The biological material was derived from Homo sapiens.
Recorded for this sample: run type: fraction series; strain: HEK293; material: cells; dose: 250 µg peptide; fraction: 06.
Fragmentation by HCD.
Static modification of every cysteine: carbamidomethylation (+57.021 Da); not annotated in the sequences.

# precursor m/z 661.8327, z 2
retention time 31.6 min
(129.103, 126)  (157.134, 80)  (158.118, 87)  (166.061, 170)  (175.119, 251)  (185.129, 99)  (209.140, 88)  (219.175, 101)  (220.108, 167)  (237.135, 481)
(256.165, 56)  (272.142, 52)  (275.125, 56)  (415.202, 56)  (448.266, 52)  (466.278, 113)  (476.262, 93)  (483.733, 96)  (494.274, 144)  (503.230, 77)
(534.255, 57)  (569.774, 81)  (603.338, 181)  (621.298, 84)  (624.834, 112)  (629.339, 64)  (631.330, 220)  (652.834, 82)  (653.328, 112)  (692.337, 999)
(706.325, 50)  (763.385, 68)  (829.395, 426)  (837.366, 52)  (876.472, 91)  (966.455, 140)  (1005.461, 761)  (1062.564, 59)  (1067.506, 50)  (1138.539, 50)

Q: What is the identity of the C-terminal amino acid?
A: R, arginine.

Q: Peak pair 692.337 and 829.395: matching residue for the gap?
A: Observed difference: 137.058. Matching residue: histidine (H). Residue mass: 137.059.

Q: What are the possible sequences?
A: ALATHHPSAFDR, probability 99%

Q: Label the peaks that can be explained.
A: y1 = 175.119 | y6 = 692.337 | y7 = 829.395 | y7++ = 415.202 | y8 = 966.455 | y8++ = 483.733 | y9 = 1067.506 | y9++ = 534.255 | y10 = 1138.539 | y10++ = 569.774 | b2 = 185.129 | b3 = 256.165 | b5 = 494.274 | b6 = 631.330 | b5-H2O = 476.262 | a2 = 157.134 | a5 = 466.278 | a6 = 603.338 | prec-H2O++ = 652.834 | int(HH) = 275.125

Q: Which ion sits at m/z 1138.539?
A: The ion at m/z 1138.539 is y10, corresponding to the last 10 residues (ATHHPSAFDR), charge 1+.

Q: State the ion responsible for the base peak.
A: Assignment for m/z 692.337: y6, i.e. the last 6 residues (PSAFDR), charge 1+.